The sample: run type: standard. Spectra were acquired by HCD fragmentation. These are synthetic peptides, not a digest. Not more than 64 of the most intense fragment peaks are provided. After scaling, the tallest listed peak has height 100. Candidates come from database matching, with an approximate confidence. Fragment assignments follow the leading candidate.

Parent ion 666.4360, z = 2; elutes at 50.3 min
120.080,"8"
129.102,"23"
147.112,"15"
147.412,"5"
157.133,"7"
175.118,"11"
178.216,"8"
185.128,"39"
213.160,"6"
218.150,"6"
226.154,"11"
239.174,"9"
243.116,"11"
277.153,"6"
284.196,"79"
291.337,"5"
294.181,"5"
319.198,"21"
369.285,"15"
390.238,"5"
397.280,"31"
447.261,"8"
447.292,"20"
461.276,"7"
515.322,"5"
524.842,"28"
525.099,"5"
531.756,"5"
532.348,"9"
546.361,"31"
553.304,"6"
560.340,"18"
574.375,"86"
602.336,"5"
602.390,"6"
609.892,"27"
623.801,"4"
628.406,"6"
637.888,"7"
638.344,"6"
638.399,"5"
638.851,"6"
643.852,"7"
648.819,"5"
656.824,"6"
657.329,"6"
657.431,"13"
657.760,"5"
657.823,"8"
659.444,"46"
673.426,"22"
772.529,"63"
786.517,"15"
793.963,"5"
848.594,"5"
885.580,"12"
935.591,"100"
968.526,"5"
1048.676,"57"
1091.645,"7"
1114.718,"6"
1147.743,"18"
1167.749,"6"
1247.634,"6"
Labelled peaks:
  129.102 y1-H2O
  147.112 y1
  157.133 a2
  185.128 b2
  213.160 internal VL
  218.150 y2
  277.153 internal LY
  284.196 b3
  319.198 y3
  369.285 a4
  390.238 internal LYL
  397.280 b4
  447.261 internal AVLY
  447.292 y4
  524.842 y9^2+
  532.348 a5
  546.361 y5
  560.340 b5
  574.375 y10^2+
  609.892 y11^2+
  657.431 p-H2O^2+
  659.444 y6
  673.426 b6
  772.529 y7
  786.517 b7
  885.580 b8
  935.591 y8
  1048.676 y9
  1114.718 b10
  1147.743 y10
  1167.749 b11-H2O
Top candidate: LAVLYLLVKTAK - near certain, 99%
Mods: none | Intensity explained: 80% | Bonds covered: 11 of 11 | Measured neutral mass: 1330.857 Da | Order not fixed by the main ion series: none